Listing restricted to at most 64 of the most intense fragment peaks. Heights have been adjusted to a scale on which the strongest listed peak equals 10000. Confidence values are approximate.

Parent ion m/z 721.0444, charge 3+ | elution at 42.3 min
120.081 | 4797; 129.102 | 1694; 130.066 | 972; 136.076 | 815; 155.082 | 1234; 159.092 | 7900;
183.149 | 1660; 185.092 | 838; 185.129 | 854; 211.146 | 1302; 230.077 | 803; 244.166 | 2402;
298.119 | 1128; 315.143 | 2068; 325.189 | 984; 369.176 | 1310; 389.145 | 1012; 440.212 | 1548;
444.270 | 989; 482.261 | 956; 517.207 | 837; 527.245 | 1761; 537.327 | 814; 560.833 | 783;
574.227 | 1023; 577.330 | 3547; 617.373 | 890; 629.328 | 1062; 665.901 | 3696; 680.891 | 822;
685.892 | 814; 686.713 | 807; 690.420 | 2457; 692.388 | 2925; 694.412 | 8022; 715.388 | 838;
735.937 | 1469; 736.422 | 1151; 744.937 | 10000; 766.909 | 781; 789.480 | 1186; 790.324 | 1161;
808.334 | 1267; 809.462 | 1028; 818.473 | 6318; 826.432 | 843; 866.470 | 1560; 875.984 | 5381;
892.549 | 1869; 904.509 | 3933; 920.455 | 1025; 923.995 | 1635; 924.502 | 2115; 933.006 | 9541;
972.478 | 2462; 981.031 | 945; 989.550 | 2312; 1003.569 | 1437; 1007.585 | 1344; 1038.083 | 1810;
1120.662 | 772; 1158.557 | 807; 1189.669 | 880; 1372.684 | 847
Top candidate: PGVDLFSAGQWVDVIGTSKGK
Estimated confidence: 99%
Elemental formula: C98H153N25O30; Calculated mass: 2160.1215 Da; Precursor error: -4.7 ppm; Explained intensity: 28%; Backbone bonds with an ion: 10 of 20; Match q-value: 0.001; Source protein: Large ribosomal subunit protein uL3 (rplC, B2UMU0); Position in protein: 99-119; Peptide ends: one end was not made by the enzyme; Residues whose order the peaks leave open: P1-G2, V3-D4, S7-Q10, G16-K21
Fragment assignments:
159.092 → Imm-W
120.081 → Imm-F
904.509 → y9
577.330 → y6
972.478 → b10
690.420 → y7
129.102 → y1-18
1003.569 → y10
369.176 → b4
155.082 → b2
789.480 → y8
629.328 → b6
482.261 → b5
1189.669 → y11
1158.557 → b11
766.909 → y15^2

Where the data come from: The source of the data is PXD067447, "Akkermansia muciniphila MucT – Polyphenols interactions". The sample was taken from Akkermansia muciniphila ATCC BAA-835. Recorded for this sample: strain: MucT (ATCC BAA-835); material: cells; medium: basal medium; treatment: vehicle control; time: 21 h. Enzymatic digestion was performed using trypsin. Spectra were recorded on Orbitrap Exploris 480 using HCD fragmentation.